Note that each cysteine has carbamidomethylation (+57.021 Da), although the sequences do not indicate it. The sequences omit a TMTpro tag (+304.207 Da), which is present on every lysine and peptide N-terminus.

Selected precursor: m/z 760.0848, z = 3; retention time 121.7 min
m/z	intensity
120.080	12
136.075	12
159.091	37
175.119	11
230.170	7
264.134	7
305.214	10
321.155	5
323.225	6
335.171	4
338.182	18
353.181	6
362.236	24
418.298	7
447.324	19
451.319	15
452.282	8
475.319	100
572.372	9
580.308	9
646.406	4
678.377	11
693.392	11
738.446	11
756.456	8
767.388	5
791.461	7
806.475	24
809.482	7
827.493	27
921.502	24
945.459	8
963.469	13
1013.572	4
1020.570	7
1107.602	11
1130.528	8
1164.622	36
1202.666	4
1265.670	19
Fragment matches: [(175.119, "y1+ +R"), (338.182, "y2+ +Y"), (580.308, "y4+ +LE"), (693.392, "y5+ +L"), (806.475, "y6+ +I"), (921.502, "y7+ +D"), (1020.570, "y8+ +V"), (1107.602, "y9+ +S"), (1164.622, "y10+ +G"), (1265.670, "y11+ +T"), (362.236, "b1+ +G"), (475.319, "b2+ +I"), (572.372, "b3+ +P"), (756.456, "b5+ +PS"), (827.493, "b6+ +A"), (1013.572, "b7+ +W"), (321.155, "y2-NH3+"), (738.446, "b5-H2O+"), (809.482, "b6-H2O+"), (447.324, "a2+"), (353.181, "internal PPSA"), (136.075, "Y immonium"), (159.091, "W immonium"), (305.214, "whole tag")]
Plausible peptides:
* GIPPSAWTGSVDILLEYR [99%]
Error: -0.2 ppm
Backbone bonds with an ion: 15 of 17
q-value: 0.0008
Protein match: Coagulation factor XIII A chain (F13a1, Q8BH61)
Organism: Mus musculus
Precursor neutral mass: 2277.233 Da
Cleavage: one end was not made by the enzyme
Residues whose order the peaks leave open: P4-S5, L15-E16

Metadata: The analysed material came from Mus musculus. The sample: material: chondrocytes; extract: total protein (unenriched); fraction: 10. The digest was prepared with trypsin. Acquired on Orbitrap Fusion Lumos.